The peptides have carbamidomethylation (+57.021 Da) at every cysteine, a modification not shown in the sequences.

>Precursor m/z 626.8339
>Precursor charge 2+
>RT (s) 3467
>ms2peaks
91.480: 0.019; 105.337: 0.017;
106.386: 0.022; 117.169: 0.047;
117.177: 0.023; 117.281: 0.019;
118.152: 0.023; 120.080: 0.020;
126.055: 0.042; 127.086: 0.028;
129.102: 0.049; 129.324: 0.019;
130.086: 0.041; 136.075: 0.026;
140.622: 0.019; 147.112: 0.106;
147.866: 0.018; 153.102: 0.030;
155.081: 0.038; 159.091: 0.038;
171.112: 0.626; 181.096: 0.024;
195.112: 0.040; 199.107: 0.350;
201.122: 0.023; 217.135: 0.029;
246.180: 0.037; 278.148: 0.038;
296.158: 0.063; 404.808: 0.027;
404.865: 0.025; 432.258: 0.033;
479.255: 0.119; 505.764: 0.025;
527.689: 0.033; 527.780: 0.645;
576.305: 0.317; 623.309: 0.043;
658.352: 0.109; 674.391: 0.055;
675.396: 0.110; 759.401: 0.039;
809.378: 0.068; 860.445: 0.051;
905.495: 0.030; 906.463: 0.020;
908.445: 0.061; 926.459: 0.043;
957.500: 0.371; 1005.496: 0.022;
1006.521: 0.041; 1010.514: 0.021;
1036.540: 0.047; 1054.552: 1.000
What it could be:
1) TPPPTTPEWVK | 99%
Calculated monoisotopic mass: 1251.6499 Da
Error: +2.6 ppm
Explained intensity: 79%
Backbone bonds with an ion: 9 of 10
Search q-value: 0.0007
Neutral mass: 1251.653 Da
Specificity: one end was not made by the enzyme
Order taken from the database: P7-E8
Explained peaks: 129.102 [y1-H2O]; 130.086 [y1-NH3]; 147.112 [y1]; 159.091 [Imm-W]; 171.112 [a2]; 181.096 [b2-H2O]; 195.112 [int(PP)]; 199.107 [b2]; 246.180 [y2]; 278.148 [b3-H2O]; 296.158 [b3]; 432.258 [y3]; 479.255 [y8++]; 527.780 [y9++]; 576.305 [y10++]; 658.352 [y5]; 759.401 [y6]; 860.445 [y7]; 957.500 [y8]; 1036.540 [y9-H2O]; 1054.552 [y9]

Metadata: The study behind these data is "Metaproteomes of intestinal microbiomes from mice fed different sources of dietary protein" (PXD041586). Experimental condition: strain: C57BL/6J; material: feces; treatment: 20% casein protein diet. The protein sample was treated with trypsin for digestion. Note that the data were acquired on Q Exactive HF with HCD fragmentation.